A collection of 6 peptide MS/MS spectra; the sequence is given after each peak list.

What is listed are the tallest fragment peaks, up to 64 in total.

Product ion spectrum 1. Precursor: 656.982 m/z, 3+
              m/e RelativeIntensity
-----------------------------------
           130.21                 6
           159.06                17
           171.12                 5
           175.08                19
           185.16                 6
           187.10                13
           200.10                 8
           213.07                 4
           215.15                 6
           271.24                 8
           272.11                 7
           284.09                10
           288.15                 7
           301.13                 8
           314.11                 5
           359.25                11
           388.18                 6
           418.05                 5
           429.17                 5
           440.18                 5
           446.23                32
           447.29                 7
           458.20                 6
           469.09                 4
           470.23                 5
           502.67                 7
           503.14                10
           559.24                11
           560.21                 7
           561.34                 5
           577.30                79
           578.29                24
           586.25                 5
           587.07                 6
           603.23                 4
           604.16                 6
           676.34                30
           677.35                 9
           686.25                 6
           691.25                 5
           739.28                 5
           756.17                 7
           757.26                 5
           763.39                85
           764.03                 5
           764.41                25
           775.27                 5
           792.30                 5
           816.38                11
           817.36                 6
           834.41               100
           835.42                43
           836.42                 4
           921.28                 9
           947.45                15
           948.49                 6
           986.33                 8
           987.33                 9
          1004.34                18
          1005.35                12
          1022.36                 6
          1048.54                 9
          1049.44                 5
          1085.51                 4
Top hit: WNSDTSTETIASVMSALR (very strong)
Calculated monoisotopic mass: 1967.9259 Da
Stretches of unproven order: W1-N2
Peaks accounted for: 159.06 (Imm-W), 175.08 (y1), 284.09 (b2-NH3), 288.15 (y2), 301.13 (b2), 359.25 (y3), 388.18 (b3), 429.17 (y4-NH3), 446.23 (y4), 447.29 (y4 isotope), 502.67 (b9-H2O++), 503.14 (b4), 559.24 (y5-H2O or b10-H2O++), 577.30 (y5), 578.29 (y5 isotope), 586.25 (b5-H2O), 604.16 (b5), 676.34 (y6), 677.35 (y6 isotope), 691.25 (b6), 763.39 (y7), 775.27 (b7-NH3), 792.30 (b7), 816.38 (y8-H2O), 834.41 (y8), 835.42 (y8 isotope), 921.28 (b8), 947.45 (y9), 948.49 (y9 isotope), 1004.34 (b9-H2O), 1005.35 (b9-H2O isotope), 1022.36 (b9), 1048.54 (y10), 1049.44 (y10 isotope)

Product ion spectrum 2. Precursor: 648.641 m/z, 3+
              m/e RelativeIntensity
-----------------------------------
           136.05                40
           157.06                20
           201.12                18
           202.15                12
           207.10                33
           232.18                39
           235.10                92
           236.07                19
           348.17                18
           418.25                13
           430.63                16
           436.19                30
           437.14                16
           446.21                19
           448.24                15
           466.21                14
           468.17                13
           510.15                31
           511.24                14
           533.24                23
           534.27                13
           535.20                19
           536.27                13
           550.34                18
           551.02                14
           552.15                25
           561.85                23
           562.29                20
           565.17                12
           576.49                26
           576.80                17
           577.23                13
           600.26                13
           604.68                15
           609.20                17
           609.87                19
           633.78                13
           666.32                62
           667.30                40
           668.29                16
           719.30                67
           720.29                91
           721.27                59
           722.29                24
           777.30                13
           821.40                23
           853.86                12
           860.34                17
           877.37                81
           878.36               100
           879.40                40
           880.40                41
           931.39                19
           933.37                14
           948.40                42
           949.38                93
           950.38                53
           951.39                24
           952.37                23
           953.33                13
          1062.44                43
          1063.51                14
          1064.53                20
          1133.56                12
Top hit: DLGKHPEDGETVGVYDGR (strong)
Calculated monoisotopic mass: 1942.9021 Da
Stretches of unproven order: D1-E7, D8-G9, E10-V12, Y15-D16, G17-R18
Peaks accounted for: 136.05 (Imm-Y), 157.06 (y1-H2O), 201.12 (a2), 232.18 (y2), 466.21 (b9-H2O++), 510.15 (y4), 511.24 (y4 isotope), 533.24 (b5-H2O or b15+++), 609.20 (y5), 666.32 (y6), 777.30 (b7), 931.39 (b9-H2O), 949.38 (b9), 950.38 (b9 isotope)

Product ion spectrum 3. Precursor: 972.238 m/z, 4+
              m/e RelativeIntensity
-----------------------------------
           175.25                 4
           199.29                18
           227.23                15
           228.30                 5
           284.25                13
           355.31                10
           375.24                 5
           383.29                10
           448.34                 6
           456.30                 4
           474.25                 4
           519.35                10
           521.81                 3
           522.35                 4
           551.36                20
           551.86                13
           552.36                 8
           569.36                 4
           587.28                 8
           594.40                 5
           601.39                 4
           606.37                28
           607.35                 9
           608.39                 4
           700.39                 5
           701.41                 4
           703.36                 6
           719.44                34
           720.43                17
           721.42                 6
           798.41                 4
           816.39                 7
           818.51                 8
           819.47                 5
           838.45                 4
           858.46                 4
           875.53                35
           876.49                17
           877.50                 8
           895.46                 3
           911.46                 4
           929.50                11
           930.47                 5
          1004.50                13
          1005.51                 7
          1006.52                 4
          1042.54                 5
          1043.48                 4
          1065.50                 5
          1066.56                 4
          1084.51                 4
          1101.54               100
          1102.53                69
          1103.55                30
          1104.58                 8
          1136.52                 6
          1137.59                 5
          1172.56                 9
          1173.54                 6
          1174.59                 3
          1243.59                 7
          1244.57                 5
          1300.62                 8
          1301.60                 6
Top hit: LISDGDVSAAISC[+57.0215]AFAGTNIHALMGIGAAPEGVISAAAMR (strong)
Calculated monoisotopic mass: 3884.9223 Da
Stretches of unproven order: S3-D6, S8-A10, S12-I26, A37-M39
Peaks accounted for: 175.25 (y1), 199.29 (a2), 227.23 (b2), 448.34 (y4), 519.35 (y5), 551.36 (y11++), 587.28 (y12++), 601.39 (b6), 606.37 (y6), 607.35 (y6 isotope), 700.39 (b7), 719.44 (y7), 720.43 (y7 isotope), 818.51 (y8), 819.47 (y8 isotope), 875.53 (y9), 876.49 (y9 isotope), 911.46 (b10-H2O), 929.50 (b10), 930.47 (b10 isotope), 1004.50 (y10), 1005.51 (y10 isotope), 1042.54 (b11), 1101.54 (y11), 1102.53 (y11 isotope), 1172.56 (y12), 1173.54 (y12 isotope), 1243.59 (y13), 1244.57 (y13 isotope), 1300.62 (y14), 1301.60 (y14 isotope)

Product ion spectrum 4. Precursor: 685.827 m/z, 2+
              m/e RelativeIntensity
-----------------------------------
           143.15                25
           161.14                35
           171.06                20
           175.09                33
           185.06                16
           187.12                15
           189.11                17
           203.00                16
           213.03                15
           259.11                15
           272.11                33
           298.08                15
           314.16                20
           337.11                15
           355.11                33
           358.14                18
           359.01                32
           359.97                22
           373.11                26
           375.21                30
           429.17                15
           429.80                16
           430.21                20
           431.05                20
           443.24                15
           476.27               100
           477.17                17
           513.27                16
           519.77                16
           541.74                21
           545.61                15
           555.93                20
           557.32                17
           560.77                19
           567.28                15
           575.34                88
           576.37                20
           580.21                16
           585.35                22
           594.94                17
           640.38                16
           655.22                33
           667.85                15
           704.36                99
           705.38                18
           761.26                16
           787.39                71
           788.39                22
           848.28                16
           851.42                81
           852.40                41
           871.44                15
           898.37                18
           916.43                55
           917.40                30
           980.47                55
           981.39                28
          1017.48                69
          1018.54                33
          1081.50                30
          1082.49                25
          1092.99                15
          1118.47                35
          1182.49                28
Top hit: TSTTEM[+15.9949]EVTSIR (very strong)
Calculated monoisotopic mass: 1369.6395 Da
Stretches of unproven order: T1-S2, S10-I11
Peaks accounted for: 161.14 (a2), 171.06 (b2-H2O), 175.09 (y1), 189.11 (b2), 272.11 (b3-H2O), 373.11 (b4-H2O), 375.21 (y3), 476.27 (y4), 477.17 (y4 isotope), 557.32 (y5-H2O), 575.34 (y5), 576.37 (y5 isotope), 704.36 (y6), 705.38 (y6 isotope), 851.42 (y7), 852.40 (y7 isotope), 980.47 (y8), 981.39 (y8 isotope), 1081.50 (y9), 1082.49 (y9 isotope), 1182.49 (y10)

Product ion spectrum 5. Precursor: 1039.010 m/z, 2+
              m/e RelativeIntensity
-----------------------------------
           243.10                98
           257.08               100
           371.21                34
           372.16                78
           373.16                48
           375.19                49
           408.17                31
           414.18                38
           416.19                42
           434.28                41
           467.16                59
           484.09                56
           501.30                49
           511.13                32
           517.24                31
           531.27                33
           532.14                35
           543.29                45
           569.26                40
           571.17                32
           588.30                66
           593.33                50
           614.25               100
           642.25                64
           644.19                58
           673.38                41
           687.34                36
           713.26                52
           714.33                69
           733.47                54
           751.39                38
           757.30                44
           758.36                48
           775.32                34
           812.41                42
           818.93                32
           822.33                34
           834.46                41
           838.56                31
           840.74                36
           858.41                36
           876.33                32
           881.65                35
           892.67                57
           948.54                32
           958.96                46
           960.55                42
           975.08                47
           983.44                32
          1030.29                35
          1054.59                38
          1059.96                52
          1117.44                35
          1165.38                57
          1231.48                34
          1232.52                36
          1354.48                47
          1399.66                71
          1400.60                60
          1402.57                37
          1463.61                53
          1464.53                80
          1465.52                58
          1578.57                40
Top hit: LMQQLPAGGEMVAVM[+15.9949]ASEAK (strong)
Calculated monoisotopic mass: 2076.0054 Da
Stretches of unproven order: L1-Q4, P6-V12, V14-A16, S17-K20
Peaks accounted for: 434.28 (y4), 501.30 (b4), 614.25 (b5), 751.39 (y7), 822.33 (y8), 1030.29 (p-H2O++), 1463.61 (y15)

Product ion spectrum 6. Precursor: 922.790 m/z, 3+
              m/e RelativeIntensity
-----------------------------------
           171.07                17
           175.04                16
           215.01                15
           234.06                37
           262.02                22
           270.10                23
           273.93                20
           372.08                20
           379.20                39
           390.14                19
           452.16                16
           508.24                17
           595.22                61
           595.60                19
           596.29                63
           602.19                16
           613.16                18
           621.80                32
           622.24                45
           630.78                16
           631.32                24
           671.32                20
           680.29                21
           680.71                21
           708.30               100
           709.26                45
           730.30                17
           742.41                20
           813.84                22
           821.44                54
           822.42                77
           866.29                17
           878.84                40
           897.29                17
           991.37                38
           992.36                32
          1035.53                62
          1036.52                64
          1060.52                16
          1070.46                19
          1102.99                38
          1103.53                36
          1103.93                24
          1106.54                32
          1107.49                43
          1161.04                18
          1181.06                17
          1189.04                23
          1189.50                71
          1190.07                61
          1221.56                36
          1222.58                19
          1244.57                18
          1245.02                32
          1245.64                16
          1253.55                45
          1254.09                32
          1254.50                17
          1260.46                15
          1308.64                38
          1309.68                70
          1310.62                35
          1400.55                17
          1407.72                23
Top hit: C[+57.0215]TQGDSWRPATVVSDAITLLSEGFR (very strong)
Calculated monoisotopic mass: 2765.3443 Da
Stretches of unproven order: C1-T2, S6-R8, P9-T11, I17-T18, G23-F24
Peaks accounted for: 175.04 (y1), 234.06 (a2), 262.02 (b2), 372.08 (b3-H2O), 379.20 (y3), 390.14 (b3), 508.24 (y4), 595.22 (y5), 630.78 (b11++), 671.32 (b12-H2O++), 680.71 (b12++), 708.30 (y6), 709.26 (y6 isotope), 821.44 (y7), 866.29 (b16++), 991.37 (b8), 1035.53 (y9), 1070.46 (b9-H2O), 1102.99 (y20++), 1106.54 (y10), 1161.04 (y21++), 1189.50 (y22++), 1221.56 (y11), 1222.58 (y11 isotope), 1244.57 (y23-NH3++ or y23-H2O++), 1253.55 (y23++), 1260.46 (b11), 1308.64 (y12), 1407.72 (y13)

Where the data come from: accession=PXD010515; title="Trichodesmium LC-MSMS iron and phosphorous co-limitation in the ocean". organism=Trichodesmium erythraeum IMS101. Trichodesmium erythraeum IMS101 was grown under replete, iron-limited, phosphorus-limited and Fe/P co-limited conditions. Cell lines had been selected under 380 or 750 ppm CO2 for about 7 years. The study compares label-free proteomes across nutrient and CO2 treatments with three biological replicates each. Protein digestion was performed with trypsin. Instrument of acquisition: Orbitrap Fusion. Fragment masses are of low resolution, good to about 0.5 m/z.